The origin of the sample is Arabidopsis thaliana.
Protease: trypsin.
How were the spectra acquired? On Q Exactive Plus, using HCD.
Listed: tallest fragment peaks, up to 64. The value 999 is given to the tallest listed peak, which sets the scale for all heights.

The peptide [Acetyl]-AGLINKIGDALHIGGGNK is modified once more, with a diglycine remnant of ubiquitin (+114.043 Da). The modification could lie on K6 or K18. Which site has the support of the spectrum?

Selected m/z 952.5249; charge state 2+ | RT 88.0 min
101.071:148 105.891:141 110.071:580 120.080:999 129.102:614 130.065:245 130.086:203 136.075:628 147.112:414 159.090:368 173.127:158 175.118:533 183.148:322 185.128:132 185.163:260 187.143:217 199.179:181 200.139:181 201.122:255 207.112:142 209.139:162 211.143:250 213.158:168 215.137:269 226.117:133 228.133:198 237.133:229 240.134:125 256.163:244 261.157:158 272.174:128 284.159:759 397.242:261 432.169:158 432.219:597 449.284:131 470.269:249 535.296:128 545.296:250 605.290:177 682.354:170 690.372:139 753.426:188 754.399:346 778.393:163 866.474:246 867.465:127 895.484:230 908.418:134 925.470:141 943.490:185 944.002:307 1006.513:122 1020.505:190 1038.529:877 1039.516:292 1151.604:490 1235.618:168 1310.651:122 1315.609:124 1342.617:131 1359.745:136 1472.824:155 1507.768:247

With the modification on K6 there is a fit to y1 at 147.112, y11 at 1038.529 and y12 at 1151.604; with it on K18 there is not. The site of modification is K6; the peptide is [Acetyl]-AGLINK[GG]IGDALHIGGGNK.

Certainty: 99%
Assignments: {"y1 +K": 147.112, "y2 +N": 261.157, "y5 +GGG": 432.219, "y6 +I": 545.296, "y7 +H": 682.354, "y9 +AL": 866.474, "y11 +GD": 1038.529, "y12 +I": 1151.604, "y14 +NK[GG]": 1507.768, "y14^2+": 754.399, "y16^2+ +LI": 867.465, "b3 +[Acetyl]-AGL": 284.159, "b4 +I": 397.242, "b6 +NK[GG]": 753.426, "b12": 1359.745, "b13 +I": 1472.824, "y1-H2O": 129.102, "y1-NH3": 130.086, "y11-H2O": 1020.505, "a3": 256.163, "prec-NH3^2+": 944.002, "internal-AL": 185.128, "internal-IN-CO": 200.139, "internal-IN": 228.133, "internal-INK[GG]": 470.269, "Imm-H": 110.071}